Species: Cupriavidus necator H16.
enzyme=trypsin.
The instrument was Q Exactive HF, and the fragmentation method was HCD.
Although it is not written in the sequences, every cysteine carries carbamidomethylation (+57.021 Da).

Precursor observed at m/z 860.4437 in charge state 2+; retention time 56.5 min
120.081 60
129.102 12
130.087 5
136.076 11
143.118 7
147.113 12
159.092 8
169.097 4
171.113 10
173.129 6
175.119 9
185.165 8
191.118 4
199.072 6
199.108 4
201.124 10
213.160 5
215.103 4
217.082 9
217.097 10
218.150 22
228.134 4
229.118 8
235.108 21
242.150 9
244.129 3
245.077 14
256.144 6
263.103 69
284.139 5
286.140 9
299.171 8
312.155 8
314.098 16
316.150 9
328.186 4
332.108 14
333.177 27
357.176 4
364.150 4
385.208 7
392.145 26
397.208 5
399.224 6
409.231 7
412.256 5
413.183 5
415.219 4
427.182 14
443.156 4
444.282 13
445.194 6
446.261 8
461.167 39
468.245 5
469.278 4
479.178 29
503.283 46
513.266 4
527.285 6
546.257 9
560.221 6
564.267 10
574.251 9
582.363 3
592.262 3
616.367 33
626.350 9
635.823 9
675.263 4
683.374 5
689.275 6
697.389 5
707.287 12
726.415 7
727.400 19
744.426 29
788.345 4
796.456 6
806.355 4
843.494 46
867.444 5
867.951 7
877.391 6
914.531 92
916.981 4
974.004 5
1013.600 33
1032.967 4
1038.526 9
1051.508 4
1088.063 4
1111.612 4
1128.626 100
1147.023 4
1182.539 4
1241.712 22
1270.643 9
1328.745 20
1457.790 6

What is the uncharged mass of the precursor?
Subtract 1.00728 from the m/z and multiply the result by 2: 1718.873 Da.

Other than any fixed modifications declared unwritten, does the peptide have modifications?
Nope.

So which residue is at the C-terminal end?
Lysine, i.e. K.

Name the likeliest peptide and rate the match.
FDESIDVAVQLGIDAK
Conf.: 99%

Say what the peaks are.
mz,ion
120.081,immonium F
129.102,y1-H2O
130.087,y1-NH3
143.118,int(VA-CO)
147.113,y1
171.113,int(VA)
199.072,int(ES-H2O)
201.124,y2-NH3
215.103,int(DV)
217.082,int(ES)
218.150,y2
228.134,int(VQ)
229.118,int(ID)
235.108,a2
242.150,int(QL)
245.077,int(DE)
263.103,b2
286.140,int(DVA)
299.171,int(AVQ)
314.098,int(DES-H2O)
316.150,y3-NH3
328.186,int(IDV)
332.108,int(DES)
333.177,y3
357.176,int(GIDA)
364.150,a3
385.208,int(DVAV)
392.145,b3
399.224,int(IDVA)
412.256,int(AVQL)
415.219,int(SIDV)
445.194,int(DESI)
446.261,y4
461.167,b4-H2O
479.178,b4
503.283,y5
564.267,a5
574.251,b5-H2O
592.262,b5
616.367,y6
689.275,b6-H2O
707.287,b6
726.415,y7-H2O
727.400,y7-NH3
744.426,y7
788.345,b7-H2O
806.355,b7
843.494,y8
877.391,b8
914.531,y9
1013.600,y10
1128.626,y11
1241.712,y12
1328.745,y13
1457.790,y14

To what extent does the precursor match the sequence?
Calc. m/z 860.4436, error +0.1 ppm.